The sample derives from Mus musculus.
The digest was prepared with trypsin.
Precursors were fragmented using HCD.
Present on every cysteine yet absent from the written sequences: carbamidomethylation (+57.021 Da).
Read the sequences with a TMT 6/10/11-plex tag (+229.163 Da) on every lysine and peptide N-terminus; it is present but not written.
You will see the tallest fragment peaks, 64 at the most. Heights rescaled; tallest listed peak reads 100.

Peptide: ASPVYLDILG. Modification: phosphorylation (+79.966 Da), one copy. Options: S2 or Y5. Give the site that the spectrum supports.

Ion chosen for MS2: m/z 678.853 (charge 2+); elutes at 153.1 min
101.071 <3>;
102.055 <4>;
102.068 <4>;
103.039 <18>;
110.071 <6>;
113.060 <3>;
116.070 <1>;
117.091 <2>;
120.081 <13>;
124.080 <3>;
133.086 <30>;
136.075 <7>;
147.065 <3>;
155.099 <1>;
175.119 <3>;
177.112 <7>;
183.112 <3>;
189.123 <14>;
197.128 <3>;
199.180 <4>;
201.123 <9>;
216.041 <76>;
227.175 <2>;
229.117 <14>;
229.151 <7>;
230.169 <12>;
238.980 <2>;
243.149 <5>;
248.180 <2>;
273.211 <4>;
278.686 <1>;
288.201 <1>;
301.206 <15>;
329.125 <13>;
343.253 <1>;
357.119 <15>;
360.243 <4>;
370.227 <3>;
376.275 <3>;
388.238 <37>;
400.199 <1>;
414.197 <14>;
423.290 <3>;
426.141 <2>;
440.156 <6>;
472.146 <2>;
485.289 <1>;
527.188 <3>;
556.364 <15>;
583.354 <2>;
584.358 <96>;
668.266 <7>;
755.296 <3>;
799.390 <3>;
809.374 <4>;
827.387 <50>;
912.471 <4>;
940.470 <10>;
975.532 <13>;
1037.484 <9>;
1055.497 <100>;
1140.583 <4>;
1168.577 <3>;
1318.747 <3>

Judged by b2 at 388.238, b3 at 485.289 and b4 at 584.358, the fit is to Y5 and not to S2. Modification site Y5, peptide ASPVY(+79.97)LDILG.

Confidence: 99%
Fragment annotation: 189.123 (y2), 301.206 (b1), 388.238 (b2), 485.289 (b3), 584.358 (b4), 827.387 (b5), 940.470 (b6), 1055.497 (b7), 1168.577 (b8), 370.227 (b2-H2O), 809.374 (b5-H2O), 1037.484 (b7-H2O), 273.211 (a1), 360.243 (a2), 556.364 (a4), 799.390 (a5), 912.471 (a6), 1140.583 (a8), 197.128 (internal PV), 199.180 (internal IL-CO), 201.123 (internal LD-CO), 227.175 (internal IL), 229.117 (internal LD), 329.125 (internal Y(+79.97)L-CO), 357.119 (internal Y(+79.97)L), 440.156 (internal PVY(+79.97)), 472.146 (internal Y(+79.97)LD), 527.188 (internal SPVY(+79.97)), 668.266 (internal PVY(+79.97)LD), 136.075 (imm(Y)), 216.041 (imm(Y(ph))), 230.169 (intact tag)